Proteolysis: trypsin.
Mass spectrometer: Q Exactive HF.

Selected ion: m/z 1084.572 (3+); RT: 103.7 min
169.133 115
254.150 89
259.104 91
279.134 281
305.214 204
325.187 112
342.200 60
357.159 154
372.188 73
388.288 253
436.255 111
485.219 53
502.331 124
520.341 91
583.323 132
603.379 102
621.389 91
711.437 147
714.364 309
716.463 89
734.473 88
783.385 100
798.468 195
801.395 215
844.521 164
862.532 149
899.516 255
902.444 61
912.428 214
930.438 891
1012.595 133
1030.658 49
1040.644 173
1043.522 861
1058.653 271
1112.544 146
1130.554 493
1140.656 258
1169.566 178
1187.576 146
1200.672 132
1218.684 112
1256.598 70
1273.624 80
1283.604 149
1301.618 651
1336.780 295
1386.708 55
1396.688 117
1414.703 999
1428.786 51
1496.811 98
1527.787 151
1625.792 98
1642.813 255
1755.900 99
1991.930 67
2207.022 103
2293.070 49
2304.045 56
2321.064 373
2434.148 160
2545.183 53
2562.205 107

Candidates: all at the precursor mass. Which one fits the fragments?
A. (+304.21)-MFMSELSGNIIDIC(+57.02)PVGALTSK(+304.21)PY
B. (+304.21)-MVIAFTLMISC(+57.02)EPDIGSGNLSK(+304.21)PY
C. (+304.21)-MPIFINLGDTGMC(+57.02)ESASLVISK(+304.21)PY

Option A: (+304.21)-MFMSELSGNIIDIC(+57.02)PVGALTSK(+304.21)PY. In terms of matched b and y ions, the counts are 21 for A, 4 for B and 4 for C.

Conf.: 99%
Marked peaks:
254.150 → int PVG
259.104 → int SGN
279.134 → y2+
305.214 → cleaved tag
325.187 → int PVGA
342.200 → int IID
357.159 → int C(+57.02)PV
372.188 → int LSGN
436.255 → b1+
502.331 → int SK(+304.21)-H2O
520.341 → int SK(+304.21)
583.323 → b2+
603.379 → int TSK(+304.21)-H2O
621.389 → int TSK(+304.21)
711.437 → y3+
714.364 → b3+
734.473 → int LTSK(+304.21)
783.385 → b4-H2O+
798.468 → y4+
801.395 → b4+
899.516 → y5+
902.444 → a5+
912.428 → b5-H2O+
930.438 → b5+
1012.595 → y6+
1043.522 → b6+
1112.544 → b7-H2O+
1130.554 → b7+
1140.656 → y8+
1169.566 → b8-H2O+
1187.576 → b8+
1273.624 → a9+
1283.604 → b9-H2O+
1301.618 → b9+
1336.780 → y10+
1386.708 → a10+
1396.688 → b10-H2O+
1414.703 → b10+
1496.811 → y11+
1527.787 → b11+
1625.792 → b12-NH3+
1642.813 → b12+
1755.900 → b13+